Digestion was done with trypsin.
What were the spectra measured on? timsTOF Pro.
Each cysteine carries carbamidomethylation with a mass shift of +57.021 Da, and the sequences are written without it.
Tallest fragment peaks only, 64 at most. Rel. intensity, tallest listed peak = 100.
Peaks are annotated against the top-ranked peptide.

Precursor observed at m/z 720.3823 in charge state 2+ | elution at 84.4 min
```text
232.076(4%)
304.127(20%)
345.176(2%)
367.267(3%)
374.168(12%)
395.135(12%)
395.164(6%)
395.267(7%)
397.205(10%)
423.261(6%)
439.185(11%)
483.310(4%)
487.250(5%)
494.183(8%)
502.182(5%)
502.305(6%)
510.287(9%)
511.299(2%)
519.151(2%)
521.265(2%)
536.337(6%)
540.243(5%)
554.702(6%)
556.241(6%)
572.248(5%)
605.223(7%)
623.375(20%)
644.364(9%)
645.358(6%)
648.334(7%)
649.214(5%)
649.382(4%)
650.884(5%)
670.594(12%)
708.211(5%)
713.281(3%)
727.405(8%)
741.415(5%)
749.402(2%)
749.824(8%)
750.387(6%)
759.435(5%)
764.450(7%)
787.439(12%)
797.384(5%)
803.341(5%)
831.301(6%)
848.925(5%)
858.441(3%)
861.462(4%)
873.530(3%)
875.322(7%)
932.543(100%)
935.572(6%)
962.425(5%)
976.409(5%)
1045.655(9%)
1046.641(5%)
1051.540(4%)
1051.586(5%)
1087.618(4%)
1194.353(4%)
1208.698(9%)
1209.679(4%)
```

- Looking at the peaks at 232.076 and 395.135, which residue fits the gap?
  That is a gap of 163.059, so it matches tyrosine (Y) (residue mass 163.063).

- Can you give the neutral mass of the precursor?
  It is 1438.750 Da, since (m/z − 1.00728) × 2 gives that value.

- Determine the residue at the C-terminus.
  Lysine [K].

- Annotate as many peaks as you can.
  423.26 (y3 +LYK) | 536.34 (y4 +I) | 764.45 (y6 +LD) | 932.54 (y8 +PA) | 1208.70 (y10 +YL) | 232.08 (b2 +AC) | 395.14 (b3 +Y) | 395.27 (int(LPAL)) | 397.21 (int(PALD)) | 623.38 (int(PALDIL))

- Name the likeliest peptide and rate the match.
  ACYLPALDILYK, very high, 99%

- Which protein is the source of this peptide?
  Amino acid transporter heavy chain SLC3A1 (slc3a1, A0A6P6L9A6, Carassius auratus), residues 667 to 678 (not unique: other genes encoding it, 4).